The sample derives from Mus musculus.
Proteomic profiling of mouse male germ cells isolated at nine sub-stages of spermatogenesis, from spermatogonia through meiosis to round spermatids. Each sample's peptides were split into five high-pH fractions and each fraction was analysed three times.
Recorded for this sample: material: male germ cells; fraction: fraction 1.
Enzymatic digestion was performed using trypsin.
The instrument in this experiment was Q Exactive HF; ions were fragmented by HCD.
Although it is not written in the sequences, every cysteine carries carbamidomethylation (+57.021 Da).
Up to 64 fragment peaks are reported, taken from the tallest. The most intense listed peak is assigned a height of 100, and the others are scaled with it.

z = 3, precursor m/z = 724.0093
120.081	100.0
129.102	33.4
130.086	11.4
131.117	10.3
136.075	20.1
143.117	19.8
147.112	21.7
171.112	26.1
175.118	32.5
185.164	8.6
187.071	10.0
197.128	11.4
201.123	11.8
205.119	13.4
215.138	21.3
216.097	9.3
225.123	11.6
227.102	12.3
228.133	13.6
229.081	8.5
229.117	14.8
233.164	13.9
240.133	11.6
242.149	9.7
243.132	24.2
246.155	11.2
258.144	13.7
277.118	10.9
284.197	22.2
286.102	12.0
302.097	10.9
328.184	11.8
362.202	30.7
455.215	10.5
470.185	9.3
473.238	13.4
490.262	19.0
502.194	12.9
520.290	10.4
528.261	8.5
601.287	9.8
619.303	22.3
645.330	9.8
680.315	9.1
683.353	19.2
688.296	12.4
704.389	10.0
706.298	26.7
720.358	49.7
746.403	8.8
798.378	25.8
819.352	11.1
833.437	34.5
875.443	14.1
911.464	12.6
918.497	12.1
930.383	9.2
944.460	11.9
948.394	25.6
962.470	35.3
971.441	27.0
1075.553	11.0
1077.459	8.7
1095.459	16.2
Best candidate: EKDDTMVEFLELTEQSQK
How sure: 99%
Modified residues: none; Calculated mass: 2169.0147 Da; Error: -4.0 ppm; Intensity explained: 56%; Bonds covered: 11 of 17; Species: Mus musculus; Precursor neutral mass: 2169.006 Da; Order not shown by the fragments: E1-K2, D3-V7, S16-Q17
Ion assignments:
120.081	100.0 imm(F)
129.102	33.4 y1-H2O
130.086	11.4 y1-NH3
131.117	10.3 ?
136.075	20.1 ?
143.117	19.8 ?
147.112	21.7 y1
171.112	26.1 ?
175.118	32.5 ?
185.164	8.6 ?
187.071	10.0 ?
197.128	11.4 internal LT-H2O
201.123	11.8 internal VE-CO
205.119	13.4 ?
215.138	21.3 internal LT
216.097	9.3 internal QS
225.123	11.6 internal LE-H2O
227.102	12.3 ?
228.133	13.6 ?
229.081	8.5 ?
229.117	14.8 internal VE
233.164	13.9 ?
240.133	11.6 b2-H2O
242.149	9.7 ?
243.132	24.2 internal LE
246.155	11.2 ?
258.144	13.7 b2
277.118	10.9 internal EF
284.197	22.2 ?
286.102	12.0 ?
302.097	10.9 ?
328.184	11.8 ?
362.202	30.7 y3
455.215	10.5 ?
470.185	9.3 b4-H2O
473.238	13.4 y4-NH3
490.262	19.0 y4
502.194	12.9 ?
520.290	10.4 ?
528.261	8.5 ?
601.287	9.8 y5-H2O
619.303	22.3 y5
645.330	9.8 ?
680.315	9.1 ?
683.353	19.2 ?
688.296	12.4 ?
704.389	10.0 ?
706.298	26.7 ?
720.358	49.7 y6
746.403	8.8 ?
798.378	25.8 ?
819.352	11.1 b7
833.437	34.5 y7
875.443	14.1 ?
911.464	12.6 ?
918.497	12.1 ?
930.383	9.2 b8-H2O
944.460	11.9 y8-H2O
948.394	25.6 b8
962.470	35.3 y8
971.441	27.0 ?
1075.553	11.0 y9
1077.459	8.7 b9-H2O
1095.459	16.2 b9